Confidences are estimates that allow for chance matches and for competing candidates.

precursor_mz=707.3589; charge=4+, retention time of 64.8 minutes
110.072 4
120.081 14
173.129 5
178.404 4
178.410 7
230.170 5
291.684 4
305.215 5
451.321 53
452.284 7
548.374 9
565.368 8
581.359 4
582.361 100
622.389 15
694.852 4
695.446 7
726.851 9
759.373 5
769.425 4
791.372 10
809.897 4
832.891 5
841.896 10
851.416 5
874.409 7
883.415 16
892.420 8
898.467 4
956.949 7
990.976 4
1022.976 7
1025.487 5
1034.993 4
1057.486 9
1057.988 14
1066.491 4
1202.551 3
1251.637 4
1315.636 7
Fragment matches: 110.072 [immonium H], 120.081 [immonium F], 291.684 [y2^2], 305.215 [intact tag], 451.321 [y1], 452.284 [b1], 565.368 [b2], 582.361 [y2], 622.389 [b3], 695.446 [y3], 726.851 [b10^2], 769.425 [b4], 791.372 [b11^2], 832.891 [b12-H2O^2], 841.896 [b12^2], 883.415 [b13-H2O^2], 892.420 [b13^2], 898.467 [b5], 956.949 [b14-H2O^2], 1022.976 [b15^2], 1057.486 [b16-H2O^2], 1057.988 [b16-NH3^2], 1066.491 [b16^2], 1202.551 [b8], 1251.637 [b9-CH4SO], 1315.636 [b9]
Potential peptides:
- (tmtpro)-FLGM(ox)ESC(cam)GIHETTFNSIMK(tmtpro): near certain
Molecular formula: C111[13C]14H198N26[15N]4O37S3
Calculated mass: 2825.4047 Da
Mass error: +0.6 ppm
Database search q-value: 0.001
Observed mass: 2825.406 Da
Cleavage: one end was not made by the enzyme
Stretches of unproven order: S6-G8, F14-N15

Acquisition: The sample was obtained from Homo sapiens. Peptides were produced with trypsin as the protease. Instrument: Orbitrap Fusion Lumos; fragmentation: HCD.